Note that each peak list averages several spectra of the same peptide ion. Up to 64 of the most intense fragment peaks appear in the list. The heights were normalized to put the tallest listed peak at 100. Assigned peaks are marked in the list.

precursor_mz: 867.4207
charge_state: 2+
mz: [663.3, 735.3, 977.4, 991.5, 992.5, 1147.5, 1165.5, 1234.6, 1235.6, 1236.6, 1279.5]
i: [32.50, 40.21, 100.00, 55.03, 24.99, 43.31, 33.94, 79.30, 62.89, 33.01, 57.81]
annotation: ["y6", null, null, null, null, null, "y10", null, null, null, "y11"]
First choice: LNNLNEEEDAAFNIK
Conf.: 0.60

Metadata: The biological source of the sample is Zea mays. For these spectra the fragmentation method was HCD. Expect fragment mass errors of up to 0.5 m/z.